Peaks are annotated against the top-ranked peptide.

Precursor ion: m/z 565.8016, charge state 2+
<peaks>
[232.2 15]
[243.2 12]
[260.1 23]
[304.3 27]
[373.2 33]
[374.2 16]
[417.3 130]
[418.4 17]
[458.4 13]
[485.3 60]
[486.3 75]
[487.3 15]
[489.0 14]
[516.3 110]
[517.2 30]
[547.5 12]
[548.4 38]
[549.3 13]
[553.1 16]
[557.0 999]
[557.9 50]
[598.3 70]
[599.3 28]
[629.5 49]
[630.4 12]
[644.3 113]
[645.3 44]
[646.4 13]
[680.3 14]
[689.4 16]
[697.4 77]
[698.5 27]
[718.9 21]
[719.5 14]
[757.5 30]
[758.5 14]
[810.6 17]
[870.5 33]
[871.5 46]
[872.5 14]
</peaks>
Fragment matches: [(304.3, "y2"), (417.3, "y3"), (516.3, "y4"), (629.5, "y5"), (757.5, "y6"), (871.5, "y7"), (260.1, "b2"), (485.3, "b4-NH3"), (598.3, "b5-NH3"), (697.4, "b6-NH3"), (557.0, "precursor-H2O 2+"), (418.4, "y3 13C"), (517.2, "y4 13C"), (599.3, "b5-NH3 13C"), (630.4, "y5 13C"), (698.5, "b6-NH3 13C"), (758.5, "y6 13C"), (872.5, "y7 13C")]
ID: QMNQIVLER
Reliability: firm
Mods: none
Calculated mass: 1129.5914 Da
Error: -2.4 ppm
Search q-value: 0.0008
Measured neutral mass: 1129.589 Da

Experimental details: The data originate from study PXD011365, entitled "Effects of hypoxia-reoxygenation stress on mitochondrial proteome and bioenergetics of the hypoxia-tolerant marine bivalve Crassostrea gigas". Species sampled: Magallana gigas. Conditions of this sample: material: gill mitochondria; extract: phosphoprotein-enriched mitochondrial proteins. The proteins underwent trypsin digestion. Fragments were measured at unit resolution, so match them within 0.5 m/z.